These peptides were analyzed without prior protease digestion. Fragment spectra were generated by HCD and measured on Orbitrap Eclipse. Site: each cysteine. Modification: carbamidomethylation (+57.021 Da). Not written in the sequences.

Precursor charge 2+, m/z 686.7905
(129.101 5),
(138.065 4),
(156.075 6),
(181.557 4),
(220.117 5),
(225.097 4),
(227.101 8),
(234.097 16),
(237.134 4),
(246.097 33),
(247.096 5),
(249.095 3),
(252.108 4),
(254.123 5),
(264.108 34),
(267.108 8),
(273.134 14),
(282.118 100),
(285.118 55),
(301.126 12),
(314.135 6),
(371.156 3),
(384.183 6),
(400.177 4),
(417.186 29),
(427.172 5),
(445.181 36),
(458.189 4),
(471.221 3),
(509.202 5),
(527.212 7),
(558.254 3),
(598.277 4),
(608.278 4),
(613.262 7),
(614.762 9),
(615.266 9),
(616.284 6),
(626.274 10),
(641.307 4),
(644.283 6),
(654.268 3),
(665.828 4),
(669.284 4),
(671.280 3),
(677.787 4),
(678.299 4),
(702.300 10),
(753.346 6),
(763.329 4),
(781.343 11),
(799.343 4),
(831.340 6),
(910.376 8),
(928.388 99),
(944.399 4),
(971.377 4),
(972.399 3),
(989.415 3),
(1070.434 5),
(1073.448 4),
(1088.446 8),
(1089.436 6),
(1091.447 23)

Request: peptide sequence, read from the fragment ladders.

Given a precursor m/z of 686.7905 and a charge of 2+, the neutral mass equals 1371.566 Da.

Reading the y ions from the C-terminus, with water plus a proton (19.018) as the start:
y2 285.118: +266.100 = perhaps E + H (order unknown)
y3 384.183: +99.065 = V
y4 471.221: +87.038 = S
y5 558.254: +87.033 = S
y6 615.266: +57.012 = G
y7 702.300: +87.034 = S
y8 831.340: +129.040 = E
y9 928.388: +97.048 = P
y10 1091.447: +163.059 = Y
Going from the last y ion to the whole peptide (MH+): 281.13 = a gap of unknown composition

b ions: N-terminus first, starting mass one proton (1.007):
b? 282.118: +281.111 = a gap of unknown composition
b? 445.181: +163.063 = Y
b? 671.280: +226.099 = perhaps E + P (order unknown)
b? 989.415: +318.135 = a gap of unknown composition
MH+ less water exceeds the last b ion by 365.15, corresponding to a gap of unknown composition

These steps get as far as (281.111 Da)YPESGSSV(266.100 Da), leaving the gaps open.

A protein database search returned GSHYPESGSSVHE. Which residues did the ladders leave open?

The gap of 281.111 is GSH, calculated 281.112.
The gap of 266.100 is HE, calculated 266.102.
Peptide mass: 1371.569 Da (calculated).

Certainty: high, 99%
Peak annotations: 282.118 b3 | 928.388 y9 | 285.118 y2 | 445.181 b4 | 264.108 b3-H2O | 417.186 a4 | 1091.447 y10 | 273.134 int HY-CO | 301.126 int HY | 702.300 y7 | 615.266 y6 | 614.762 y11++ | 267.108 y2-H2O | 910.376 y9-H2O | 1088.446 b11 | 227.101 int PE | 613.262 b12++ | 831.340 y8 | 384.183 y3 | 314.135 int PES | 1070.434 b11-H2O | 254.123 a3 | 427.172 b4-H2O | 458.189 int PESGS | 971.377 b10-H2O | 225.097 int SH | 677.787 precursor-H2O++ | 1073.448 y10-H2O | 237.134 int VH | 471.221 y4 | 558.254 y5 | 989.415 b10 | 671.280 b6 | 371.156 int PESG